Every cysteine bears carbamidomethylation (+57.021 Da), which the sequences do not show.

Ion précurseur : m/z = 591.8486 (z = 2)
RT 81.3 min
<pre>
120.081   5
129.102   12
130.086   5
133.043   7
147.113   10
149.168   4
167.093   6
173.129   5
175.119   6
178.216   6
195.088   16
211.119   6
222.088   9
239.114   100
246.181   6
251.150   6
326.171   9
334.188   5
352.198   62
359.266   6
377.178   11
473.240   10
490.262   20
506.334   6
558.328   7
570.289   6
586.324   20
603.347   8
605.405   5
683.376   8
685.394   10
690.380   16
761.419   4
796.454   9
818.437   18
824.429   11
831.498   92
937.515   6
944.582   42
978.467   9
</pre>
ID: THLPEVFLVK
Confidence in the match: 99%
Close rivals: none
Monoisotopic mass: 1181.6808 Da; Precursor error: +1.5 ppm; Matched intensity: 72%; Bonds covered: 7 of 9; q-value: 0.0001; Source protein: Vitamin D-binding protein (GC, F6WR51); Protein positions: 370-379; Species: Macaca mulatta; Residues the ladder does not order: T1-H2, P4-E5
Peak identities:
120.08: imm(F)
129.10: y1-H2O+
130.09: y1-NH3+
147.11: y1+
211.12: a2+
239.11: b2+
246.18: y2+
251.15: int. HL
326.17: int. PEV
334.19: b3-H2O+
352.20: b3+
359.27: y3+
473.24: int. PEVF
506.33: y4+
586.32: int. PEVFL
605.41: y5+
685.39: int. PEVFLV
824.43: b7+
831.50: y7+
937.52: b8+
944.58: y8+
Probable second peptide in the scan: KSPQELLCGASLISDR (3+, m/z 591.98): y1+ 175.12, y3+ 377.18, y4+ 490.26, b5+ 570.29, y5+ 603.35, b6+ 683.38, y6+ 690.38, y7+ 761.42, b7+ 796.45, y8+ 818.44, y9+ 978.47

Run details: The sample is from Macaca mulatta. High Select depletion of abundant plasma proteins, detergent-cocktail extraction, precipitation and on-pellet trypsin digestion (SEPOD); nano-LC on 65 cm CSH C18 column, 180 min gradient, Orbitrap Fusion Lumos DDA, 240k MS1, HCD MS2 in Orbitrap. Sample conditions: material: depleted plasma; health: cortical injury of primary motor cortex; time: 14 days after injury (before second infusion). Proteins were proteolysed with trypsin. The instrument in this experiment was Orbitrap Fusion Lumos; ions were fragmented by HCD.